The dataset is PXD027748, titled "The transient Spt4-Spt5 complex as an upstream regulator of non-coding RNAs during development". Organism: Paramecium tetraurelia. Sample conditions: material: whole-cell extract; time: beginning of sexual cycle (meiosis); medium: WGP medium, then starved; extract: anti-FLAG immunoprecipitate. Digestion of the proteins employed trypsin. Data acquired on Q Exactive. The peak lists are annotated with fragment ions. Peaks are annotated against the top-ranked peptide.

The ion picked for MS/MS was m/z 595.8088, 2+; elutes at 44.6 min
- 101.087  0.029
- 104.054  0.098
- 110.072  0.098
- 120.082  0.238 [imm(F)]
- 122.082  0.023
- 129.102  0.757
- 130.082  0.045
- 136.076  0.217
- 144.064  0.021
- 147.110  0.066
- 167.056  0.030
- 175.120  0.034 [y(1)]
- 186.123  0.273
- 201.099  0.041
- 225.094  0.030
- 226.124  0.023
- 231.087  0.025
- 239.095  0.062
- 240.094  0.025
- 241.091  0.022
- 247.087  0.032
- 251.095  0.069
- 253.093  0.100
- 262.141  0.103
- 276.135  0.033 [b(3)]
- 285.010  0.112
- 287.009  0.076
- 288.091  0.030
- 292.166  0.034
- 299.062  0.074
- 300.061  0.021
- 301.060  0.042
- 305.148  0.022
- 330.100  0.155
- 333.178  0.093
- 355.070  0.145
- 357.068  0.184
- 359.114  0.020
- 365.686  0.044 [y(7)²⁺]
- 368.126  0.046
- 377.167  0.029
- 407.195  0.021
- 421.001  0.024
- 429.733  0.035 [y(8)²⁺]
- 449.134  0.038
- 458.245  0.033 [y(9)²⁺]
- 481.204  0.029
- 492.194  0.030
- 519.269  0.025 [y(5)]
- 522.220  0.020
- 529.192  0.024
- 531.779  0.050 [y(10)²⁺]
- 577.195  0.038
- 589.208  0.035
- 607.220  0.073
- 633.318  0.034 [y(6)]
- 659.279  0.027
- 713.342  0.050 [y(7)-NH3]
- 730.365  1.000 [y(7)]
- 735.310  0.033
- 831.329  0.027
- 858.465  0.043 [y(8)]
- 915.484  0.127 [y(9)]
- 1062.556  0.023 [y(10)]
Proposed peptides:
1. GAFGKPNGLCAR (confidence 0.99)
Modifications: none
Elemental formula: C51H83N17O14S
Theoretical neutral mass: 1189.6026 Da
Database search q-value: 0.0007
Taxon: Paramecium tetraurelia